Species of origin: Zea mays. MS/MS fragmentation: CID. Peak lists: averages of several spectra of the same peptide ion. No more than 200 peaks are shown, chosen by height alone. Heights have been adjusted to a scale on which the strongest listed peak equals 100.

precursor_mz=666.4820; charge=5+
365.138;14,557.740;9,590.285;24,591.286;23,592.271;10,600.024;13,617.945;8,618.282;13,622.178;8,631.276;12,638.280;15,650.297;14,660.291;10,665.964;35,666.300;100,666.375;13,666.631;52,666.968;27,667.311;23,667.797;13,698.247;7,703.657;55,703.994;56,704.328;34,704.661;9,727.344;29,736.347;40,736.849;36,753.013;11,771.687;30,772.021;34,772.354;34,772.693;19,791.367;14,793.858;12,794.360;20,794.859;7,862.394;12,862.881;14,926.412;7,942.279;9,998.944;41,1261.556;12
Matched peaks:
m/z 703.99: y19^3 M+1
m/z 703.66: y19^3
m/z 736.35: y12^2
m/z 736.85: y12^2 M+1
m/z 772.35: y21^3 M+2
m/z 772.02: y21^3 M+1
m/z 704.33: y19^3 M+2
m/z 771.69: y21^3
m/z 727.34: y6
m/z 590.29: y5
m/z 794.36: y13^2 M+1
m/z 772.69: y21^3 M+3
m/z 862.88: y14^2 M+1
m/z 365.14: b4
m/z 618.28: y16^3 M+1
m/z 631.28: y10^2
m/z 1261.56: y10
m/z 793.86: y13^2
m/z 862.39: y14^2
m/z 704.66: y19^3 M+3
m/z 557.74: y9^2
m/z 622.18: b6-18
m/z 617.95: y16^3
m/z 794.86: y13^2 M+2
m/z 926.41: y16^2
Candidate sequences:
- GGYSC(+57.02)N(+0.98)NDM(+15.99)GFLGSAGHDPLFYSHHSNVDR	tentative
- GGYSC(+57.02)NN(+0.98)DM(+15.99)GFLGSAGHDPLFYSHHSNVDR	tentative